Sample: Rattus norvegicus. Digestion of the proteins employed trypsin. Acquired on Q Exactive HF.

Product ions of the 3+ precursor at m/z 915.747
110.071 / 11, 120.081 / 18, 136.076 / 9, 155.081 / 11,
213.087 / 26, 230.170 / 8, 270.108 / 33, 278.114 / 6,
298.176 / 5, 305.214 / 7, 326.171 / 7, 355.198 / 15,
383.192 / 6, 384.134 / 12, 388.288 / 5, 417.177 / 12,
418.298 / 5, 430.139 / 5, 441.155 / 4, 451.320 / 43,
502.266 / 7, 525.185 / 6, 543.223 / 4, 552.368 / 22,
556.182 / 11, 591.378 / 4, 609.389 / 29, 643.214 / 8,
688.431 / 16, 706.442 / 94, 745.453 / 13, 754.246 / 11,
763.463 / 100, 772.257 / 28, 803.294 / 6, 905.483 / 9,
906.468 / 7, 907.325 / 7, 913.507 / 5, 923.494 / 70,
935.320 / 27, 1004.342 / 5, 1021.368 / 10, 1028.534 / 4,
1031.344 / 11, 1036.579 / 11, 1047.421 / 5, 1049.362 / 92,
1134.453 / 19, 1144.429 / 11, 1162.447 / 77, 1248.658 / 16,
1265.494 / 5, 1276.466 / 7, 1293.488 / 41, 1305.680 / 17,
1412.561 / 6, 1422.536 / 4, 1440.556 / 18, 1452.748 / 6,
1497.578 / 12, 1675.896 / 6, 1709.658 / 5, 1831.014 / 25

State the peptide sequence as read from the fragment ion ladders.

Precursor m/z 915.747 at 3+ works out to 2744.219 Da neutral mass.

The y ions, taken from the C-terminus, build up from water plus a proton (19.018):
y1 451.320: +432.302 = K(+304.21)
y2 552.368: +101.048 = T
y3 609.389: +57.021 = G
y4 706.442: +97.053 = P
y5 763.463: +57.021 = G
y6 923.494: +160.031 = C(+57.02)
y7 1036.579: +113.085 = L/I
y9 1248.658: +212.079 = a gap that fits D + P (order open)
y10 1305.680: +57.022 = G
y11 1452.748: +147.068 = F
Last y ion to whole peptide (MH+): 1292.48 = an open gap

The b ladder begins at 1.007 (a proton) and is read from the N-terminus:
b(n) 384.134: +383.127 = an open gap
b(n) 441.155: +57.021 = G
b(n) 556.182: +115.027 = D
b(n) 643.214: +87.032 = S
b(n) 772.257: +129.043 = E
b(n) 935.320: +163.063 = Y
b(n) 1049.362: +114.042 = N
b(n) 1162.447: +113.085 = L/I
b(n) 1293.488: +131.041 = M
b(n) 1440.556: +147.068 = F
b(n) 1497.578: +57.022 = G
b(n) 1709.658: +212.080 = a gap that fits D + P (order open)

So far the sequence reads [383.127]GDSEYNLMFG[212.080]LC[Carbamidomethyl]GPGTK[TMTpro], with masses in place of the unread parts. L is written for L/I.

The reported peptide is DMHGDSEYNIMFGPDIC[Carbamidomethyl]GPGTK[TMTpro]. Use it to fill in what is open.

The gap of 383.127 is DMH, calculated 383.126.
The gap of 212.080 is PD, calculated 212.080.
Peptide mass: 2744.221 Da (calculated).

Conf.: very high, 99%
Identified fragments: 451.320 y1, 552.368 y2, 609.389 y3, 706.442 y4, 763.463 y5, 923.494 y6, 1036.579 y7, 1248.658 y9, 1305.680 y10, 1452.748 y11, 384.134 b3, 441.155 b4, 556.182 b5, 643.214 b6, 772.257 b7, 935.320 b8, 1049.362 b9, 525.185 b9^2, 1162.447 b10, 1293.488 b11, 1440.556 b12, 1497.578 b13, 1709.658 b15, 591.378 y3-18, 688.431 y4-18, 745.453 y5-18, 905.483 y6-18, 906.468 y6-17, 754.246 b7-18, 1031.344 b9-18, 1144.429 b10-18, 1276.466 b11-17, 1422.536 b12-18, 907.325 a8, 1021.368 a9, 1134.453 a10, 1265.494 a11, 1412.561 a12, 155.081 int. GP, 213.087 int. PD, 270.108 int. GPD, 278.114 int. YN, 326.171 int. PDI, 383.192 int. GPDI, 417.177 int. FGPD, 543.223 int. PDIC[Carbamidomethyl]G, 110.071 immonium H, 120.081 immonium F, 136.076 immonium Y, 305.214 cleaved tag